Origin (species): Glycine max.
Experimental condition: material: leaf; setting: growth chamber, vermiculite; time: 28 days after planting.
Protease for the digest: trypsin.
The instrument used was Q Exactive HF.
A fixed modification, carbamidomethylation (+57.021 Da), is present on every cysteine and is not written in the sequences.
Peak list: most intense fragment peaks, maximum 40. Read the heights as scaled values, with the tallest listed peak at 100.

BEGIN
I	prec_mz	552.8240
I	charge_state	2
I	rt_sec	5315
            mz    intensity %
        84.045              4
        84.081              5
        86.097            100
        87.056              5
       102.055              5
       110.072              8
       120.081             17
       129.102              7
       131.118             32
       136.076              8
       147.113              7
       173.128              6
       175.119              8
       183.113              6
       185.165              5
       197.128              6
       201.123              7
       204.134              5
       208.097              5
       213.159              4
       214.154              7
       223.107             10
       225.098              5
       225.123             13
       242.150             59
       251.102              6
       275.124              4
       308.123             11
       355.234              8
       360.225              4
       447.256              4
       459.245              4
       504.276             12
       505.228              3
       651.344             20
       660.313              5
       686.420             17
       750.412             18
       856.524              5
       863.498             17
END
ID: LQIVFGSNVK - 99%
Modified residues: none
Monoisotopic mass: 1103.6339 Da
Error: -0.4 ppm
Intensity explained: 66%
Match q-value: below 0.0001
Measured neutral mass: 1103.633 Da
Order not shown by the fragments: L1-Q2, N8-V9
What each peak is:
- 84.045: immonium Q-17
- 84.081: immonium K-17
- 86.097: immonium L/I
- 87.056: immonium N
- 120.081: immonium F
- 129.102: y1-18
- 147.113: y1
- 185.165: int(IV-28)
- 213.159: int(IV)
- 214.154: a2
- 225.123: b2-17
- 242.150: b2
- 355.234: b3
- 360.225: y3
- 447.256: y4
- 504.276: y5
- 651.344: y6
- 750.412: y7
- 863.498: y8